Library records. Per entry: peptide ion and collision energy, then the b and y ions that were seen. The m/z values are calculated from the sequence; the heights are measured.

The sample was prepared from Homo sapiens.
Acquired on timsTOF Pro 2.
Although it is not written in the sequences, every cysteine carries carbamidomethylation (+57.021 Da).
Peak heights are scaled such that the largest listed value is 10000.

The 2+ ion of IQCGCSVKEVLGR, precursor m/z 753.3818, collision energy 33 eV
345.224 7363 = y3, 444.293 9844 = y4, 573.336 7754 = y5, 701.430 9766 = y6, 887.531 8604 = y8, 933.428 6587 = b8, 1047.562 5425 = y9, 1062.471 5117 = b9
1104.583 853 = y10, 1161.539 10000 = b10, 1264.614 9688 = y11, 1274.623 6279 = b11, 1331.645 6978 = b12

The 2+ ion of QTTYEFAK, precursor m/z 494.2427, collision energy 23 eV
365.218 7832 = y3, 494.261 10000 = y4, 657.324 6807 = y5, 758.372 7773 = y6, 859.420 5483 = y7

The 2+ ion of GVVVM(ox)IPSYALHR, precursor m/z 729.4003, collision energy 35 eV
256.166 4243 = b3, 355.234 1293 = b4, 496.299 2390 = y4, 502.269 2341 = b5, 615.353 3367 = b6, 659.362 3416 = y5, 746.394 2708 = y6, 843.447 10000 = y7
956.531 2341 = y8, 1103.567 2659 = y9, 1202.635 1926 = y10

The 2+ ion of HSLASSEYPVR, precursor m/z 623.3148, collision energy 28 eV
409.219 6924 = b4, 496.251 8105 = b5, 534.303 5801 = y4, 583.283 4143 = b6, 712.326 8047 = b7, 750.378 6865 = y6, 837.410 4614 = y7, 875.389 6743 = b8
908.447 8638 = y8, 1021.531 7158 = y9, 1108.563 10000 = y10

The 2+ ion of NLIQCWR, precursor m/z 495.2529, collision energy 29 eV
228.134 8232 = b2, 521.229 4199 = y3, 649.287 10000 = y4, 762.372 8286 = y5, 875.456 3647 = y6

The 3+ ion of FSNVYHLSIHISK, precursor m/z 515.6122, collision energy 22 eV
234.145 1824 = y2, 347.229 1201 = y3, 374.674 2330 = b6++, 448.219 1375 = b4, 467.777 1881 = y8++, 549.309 1881 = y9++, 597.372 1042 = y5, 598.843 2388 = y10++
611.282 1230 = b5, 655.864 10000 = y11++, 684.404 2012 = y6, 699.380 8306 = y12++, 699.862 5815 = b12++, 748.341 1201 = b6, 797.488 926 = y7, 934.547 926 = y8
1061.542 1765 = b9

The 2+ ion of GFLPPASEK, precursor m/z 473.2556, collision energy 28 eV
205.097 2366 = b2, 363.187 2028 = y3, 434.225 3352 = y4, 531.277 3999 = y5, 628.330 10000 = y6, 741.414 2338 = y7

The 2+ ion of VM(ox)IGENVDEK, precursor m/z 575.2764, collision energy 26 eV
247.111 7407 = b2, 360.195 9297 = b3, 417.217 3298 = b4, 604.294 6704 = y5, 733.336 5244 = y6, 759.371 3081 = b7, 790.358 4595 = y7, 874.398 3945 = b8
903.442 10000 = y8, 1050.477 4866 = y9

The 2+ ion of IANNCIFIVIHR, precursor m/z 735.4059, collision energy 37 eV
312.178 10000 = y2, 425.262 4922 = y3, 524.330 5469 = y4, 637.414 7344 = y5, 686.329 5000 = b6, 784.483 6641 = y6, 833.397 4531 = b7, 897.567 6641 = y7
1045.550 6953 = b9, 1057.598 1953 = y8

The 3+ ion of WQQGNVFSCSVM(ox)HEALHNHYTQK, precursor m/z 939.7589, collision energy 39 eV
315.145 10000 = b2, 376.219 6465 = y3, 443.204 5776 = b3, 713.337 5605 = b6, 762.854 9482 = y12++, 935.920 6465 = y15++, 979.436 7070 = y16++, 1014.446 5864 = b17++
1052.970 6465 = y17++, 1071.468 6553 = b18++, 1102.504 8018 = y18++, 1159.526 8105 = y19++, 1188.036 4224 = y20++, 1252.066 4482 = y21++, 1316.095 7329 = y22++, 1524.701 6294 = y12

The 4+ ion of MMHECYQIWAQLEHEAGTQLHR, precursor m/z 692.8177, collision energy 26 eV
277.164 7764 = y4++, 327.688 6226 = y5++, 425.262 6006 = y3, 426.646 6118 = b6++, 490.675 6191 = b7++, 524.768 6738 = y9++, 529.190 3186 = b4, 547.217 5605 = b8++
589.289 4248 = y10++, 640.256 5200 = b9++, 645.831 4175 = y11++, 675.775 6226 = b10++, 709.860 3662 = y12++, 711.390 5713 = y6, 745.379 10000 = y13++, 782.427 4138 = y7
838.419 7544 = y14++, 852.284 3113 = b6, 894.961 7217 = y15++, 911.469 3296 = y8, 958.990 3882 = y16++, 980.342 6265 = b7, 1048.528 4285 = y9, 1093.426 5640 = b8
1279.506 2856 = b9, 1290.655 4907 = y11

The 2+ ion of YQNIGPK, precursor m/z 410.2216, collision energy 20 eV
292.129 6284 = b2, 301.187 7383 = y3, 406.172 7173 = b3, 414.271 6177 = y4, 519.256 4397 = b4, 528.314 10000 = y5, 576.278 9160 = b5, 656.373 9897 = y6

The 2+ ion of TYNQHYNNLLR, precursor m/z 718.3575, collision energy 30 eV
288.203 5581 = y2, 507.220 2927 = b4, 629.373 4199 = y5, 644.279 4253 = b5, 792.436 7129 = y6, 929.495 9834 = y7, 1035.428 4253 = b8, 1057.554 10000 = y8

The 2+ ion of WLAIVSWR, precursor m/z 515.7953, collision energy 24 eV
300.171 1594 = b2, 371.208 1666 = b3, 448.230 2566 = y3, 484.292 2842 = b4, 547.299 2347 = y4, 660.383 5029 = y5, 731.420 10000 = y6, 844.504 1986 = y7